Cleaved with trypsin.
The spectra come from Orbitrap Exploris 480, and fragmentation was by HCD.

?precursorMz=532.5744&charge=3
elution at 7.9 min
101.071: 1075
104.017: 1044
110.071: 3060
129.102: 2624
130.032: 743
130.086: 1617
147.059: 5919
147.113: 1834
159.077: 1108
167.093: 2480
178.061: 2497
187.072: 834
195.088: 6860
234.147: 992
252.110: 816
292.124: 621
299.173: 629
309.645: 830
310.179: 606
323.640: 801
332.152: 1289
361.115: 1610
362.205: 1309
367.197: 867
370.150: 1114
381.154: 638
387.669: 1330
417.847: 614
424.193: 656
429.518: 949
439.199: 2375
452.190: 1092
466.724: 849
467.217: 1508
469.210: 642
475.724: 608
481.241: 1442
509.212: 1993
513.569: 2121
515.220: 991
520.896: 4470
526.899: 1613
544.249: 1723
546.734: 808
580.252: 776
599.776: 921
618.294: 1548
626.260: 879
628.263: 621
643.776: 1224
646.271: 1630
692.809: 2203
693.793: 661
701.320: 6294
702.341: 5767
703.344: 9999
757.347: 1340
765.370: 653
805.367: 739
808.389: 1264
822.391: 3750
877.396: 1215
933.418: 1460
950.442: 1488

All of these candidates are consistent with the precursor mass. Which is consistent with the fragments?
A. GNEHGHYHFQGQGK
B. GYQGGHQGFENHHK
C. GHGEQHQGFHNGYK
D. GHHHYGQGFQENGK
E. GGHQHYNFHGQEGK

GHGEQHQGFHNGYK, labeled C. The b and y ion matches total 1 for A, 1 for B, 18 for C, 5 for D and 3 for E.

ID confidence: 0.99
Ions assigned: immonium Q at 101.07, immonium H at 110.07, y(1)-H2O at 129.10, y(1)-NH3 at 130.09, y(1) at 147.11, int GE-CO at 159.08, a(2) at 167.09, int GE at 187.07, b(2) at 195.09, b(3) at 252.11, y(2) at 310.18, b(6)^2 at 323.64, y(3) at 367.20, b(4) at 381.15, b(7)^2 at 387.67, int HGEQ at 452.19, y(8)-NH3^2 at 467.22, y(8)^2 at 475.72, y(4) at 481.24, b(5) at 509.21, y(13)^3 at 513.57, precursor-NH3^3 at 526.90, y(10)-NH3^2 at 599.78, y(5) at 618.29, b(6)-H2O at 628.26, b(12)^2 at 643.78, b(6) at 646.27, y(12)-NH3^2 at 692.81, y(12)^2 at 701.32, y(6) at 765.37, y(7)-NH3 at 805.37, y(7) at 822.39, y(8)-NH3 at 933.42, y(8) at 950.44